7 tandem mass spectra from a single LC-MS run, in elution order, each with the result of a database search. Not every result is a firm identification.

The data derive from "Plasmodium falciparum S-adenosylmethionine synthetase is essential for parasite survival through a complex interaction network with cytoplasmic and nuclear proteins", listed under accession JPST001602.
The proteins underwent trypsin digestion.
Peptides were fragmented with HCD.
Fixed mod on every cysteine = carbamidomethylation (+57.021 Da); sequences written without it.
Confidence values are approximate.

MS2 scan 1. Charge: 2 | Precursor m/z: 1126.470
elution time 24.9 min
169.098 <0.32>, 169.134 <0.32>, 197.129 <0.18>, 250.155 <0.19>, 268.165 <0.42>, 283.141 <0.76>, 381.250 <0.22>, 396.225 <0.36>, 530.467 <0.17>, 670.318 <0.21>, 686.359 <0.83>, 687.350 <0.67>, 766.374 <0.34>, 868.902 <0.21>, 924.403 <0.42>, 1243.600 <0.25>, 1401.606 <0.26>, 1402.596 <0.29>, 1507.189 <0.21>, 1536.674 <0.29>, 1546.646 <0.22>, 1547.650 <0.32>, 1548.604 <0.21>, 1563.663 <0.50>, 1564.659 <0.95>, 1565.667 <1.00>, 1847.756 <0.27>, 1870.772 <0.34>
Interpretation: no reliable match

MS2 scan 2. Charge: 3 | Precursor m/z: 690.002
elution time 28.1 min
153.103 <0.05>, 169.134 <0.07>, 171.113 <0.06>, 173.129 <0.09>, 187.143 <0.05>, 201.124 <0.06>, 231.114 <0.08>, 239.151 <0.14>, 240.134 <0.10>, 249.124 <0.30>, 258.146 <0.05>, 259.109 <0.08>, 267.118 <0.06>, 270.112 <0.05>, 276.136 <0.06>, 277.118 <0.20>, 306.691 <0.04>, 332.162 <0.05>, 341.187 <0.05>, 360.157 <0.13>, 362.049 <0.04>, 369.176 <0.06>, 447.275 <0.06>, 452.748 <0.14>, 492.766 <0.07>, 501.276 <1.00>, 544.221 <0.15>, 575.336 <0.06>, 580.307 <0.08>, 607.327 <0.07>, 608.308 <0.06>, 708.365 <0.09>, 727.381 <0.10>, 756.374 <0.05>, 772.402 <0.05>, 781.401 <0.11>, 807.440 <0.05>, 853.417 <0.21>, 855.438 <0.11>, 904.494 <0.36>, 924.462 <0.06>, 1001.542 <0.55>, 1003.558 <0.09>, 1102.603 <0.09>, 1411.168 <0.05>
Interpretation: unidentified
Seems to contain ions of: EFTPPVQAAYQK [z=2] - b2 (277.118), y5 (580.307), y6 (708.365), y7 (807.440), y8 (904.494), y9 (1001.542)

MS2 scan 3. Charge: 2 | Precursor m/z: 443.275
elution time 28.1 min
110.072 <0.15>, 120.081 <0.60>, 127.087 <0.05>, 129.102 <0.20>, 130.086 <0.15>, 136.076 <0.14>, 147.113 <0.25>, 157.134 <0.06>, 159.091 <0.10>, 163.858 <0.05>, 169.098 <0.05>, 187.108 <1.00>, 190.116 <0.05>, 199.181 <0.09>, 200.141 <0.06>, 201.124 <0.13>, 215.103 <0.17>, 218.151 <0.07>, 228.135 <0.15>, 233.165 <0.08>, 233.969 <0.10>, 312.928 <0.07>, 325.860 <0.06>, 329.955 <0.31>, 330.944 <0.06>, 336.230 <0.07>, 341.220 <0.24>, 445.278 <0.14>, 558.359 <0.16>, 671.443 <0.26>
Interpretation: DVIINIAK
Match probability: 0.90
Alternatives: none
Monoisotopic mass: 884.5331 Da | Share of listed intensity explained: 60% | Cleavages seen: 5 of 7 | Residues the ladder does not order: D1-V2, N5-I6
Peak annotations: y1 (147.113), y2 (218.151), y4 (445.278), y5 (558.359), y6 (671.443), y6^2 (336.230), b2 (215.103), y1-H2O (129.102), y1-NH3 (130.086), y2-H2O (200.141), y2-NH3 (201.124), a2 (187.108), int(IN) (228.135), int(IIN) (341.220)

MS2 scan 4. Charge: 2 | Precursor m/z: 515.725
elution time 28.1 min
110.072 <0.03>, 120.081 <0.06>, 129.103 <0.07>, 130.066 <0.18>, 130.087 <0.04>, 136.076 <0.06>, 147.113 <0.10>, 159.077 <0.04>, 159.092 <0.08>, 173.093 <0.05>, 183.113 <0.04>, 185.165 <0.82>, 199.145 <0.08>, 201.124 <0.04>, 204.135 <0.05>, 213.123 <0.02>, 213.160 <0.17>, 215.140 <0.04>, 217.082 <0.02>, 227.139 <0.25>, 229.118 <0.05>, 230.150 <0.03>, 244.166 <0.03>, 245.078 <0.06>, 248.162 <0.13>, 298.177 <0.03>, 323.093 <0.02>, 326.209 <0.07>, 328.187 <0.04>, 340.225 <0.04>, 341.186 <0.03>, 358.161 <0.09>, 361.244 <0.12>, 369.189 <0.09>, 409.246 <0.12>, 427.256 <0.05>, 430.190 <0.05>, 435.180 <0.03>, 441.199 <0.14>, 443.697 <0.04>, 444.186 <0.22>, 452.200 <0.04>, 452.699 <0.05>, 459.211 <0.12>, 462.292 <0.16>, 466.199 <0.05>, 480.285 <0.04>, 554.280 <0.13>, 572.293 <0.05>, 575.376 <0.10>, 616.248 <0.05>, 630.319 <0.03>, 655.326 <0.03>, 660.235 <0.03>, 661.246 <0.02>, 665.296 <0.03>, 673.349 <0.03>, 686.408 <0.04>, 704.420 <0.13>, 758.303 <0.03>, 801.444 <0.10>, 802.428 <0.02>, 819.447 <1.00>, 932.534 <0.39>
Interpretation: no confident match
Seems to contain ions of: VLDELTLTK [z=2] - y1 (147.113), b2 (213.160), y2 (248.162), b3 (328.187), y3 (361.244), y4 (462.292), y5 (575.376), y6 (704.420), y7 (819.447), y8 (932.534)

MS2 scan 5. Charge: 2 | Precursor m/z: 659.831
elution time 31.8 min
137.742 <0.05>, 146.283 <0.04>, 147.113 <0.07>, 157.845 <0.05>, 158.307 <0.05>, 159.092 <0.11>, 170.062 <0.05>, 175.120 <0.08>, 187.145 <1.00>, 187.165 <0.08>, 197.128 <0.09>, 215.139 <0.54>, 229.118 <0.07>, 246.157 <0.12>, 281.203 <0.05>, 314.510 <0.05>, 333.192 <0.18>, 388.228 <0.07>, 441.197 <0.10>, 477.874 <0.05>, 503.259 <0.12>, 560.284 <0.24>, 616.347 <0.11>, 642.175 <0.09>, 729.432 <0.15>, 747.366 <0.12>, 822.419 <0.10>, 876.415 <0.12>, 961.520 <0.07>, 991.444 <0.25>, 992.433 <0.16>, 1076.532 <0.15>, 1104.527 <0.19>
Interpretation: unknown

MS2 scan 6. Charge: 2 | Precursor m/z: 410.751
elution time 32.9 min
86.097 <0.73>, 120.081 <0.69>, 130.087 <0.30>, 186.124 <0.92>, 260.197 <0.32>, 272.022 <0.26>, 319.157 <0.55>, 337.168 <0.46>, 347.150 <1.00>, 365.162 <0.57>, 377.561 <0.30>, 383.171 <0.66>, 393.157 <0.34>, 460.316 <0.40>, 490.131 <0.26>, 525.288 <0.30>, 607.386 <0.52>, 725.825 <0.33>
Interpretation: NVFSILK
Match probability: 0.65
Alternatives: none
Peak annotations: y2 (260.197), y4 (460.316), y5 (607.386), y1-NH3 (130.087), a2 (186.124), Imm-L/I (86.097), Imm-F (120.081)

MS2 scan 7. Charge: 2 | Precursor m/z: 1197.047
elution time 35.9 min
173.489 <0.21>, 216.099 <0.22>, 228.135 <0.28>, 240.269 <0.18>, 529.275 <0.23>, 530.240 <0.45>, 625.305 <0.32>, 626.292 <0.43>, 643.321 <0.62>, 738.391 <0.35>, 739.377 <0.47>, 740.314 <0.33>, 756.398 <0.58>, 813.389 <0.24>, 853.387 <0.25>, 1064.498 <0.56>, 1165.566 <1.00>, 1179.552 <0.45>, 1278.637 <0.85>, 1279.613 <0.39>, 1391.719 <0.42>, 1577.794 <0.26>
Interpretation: unassigned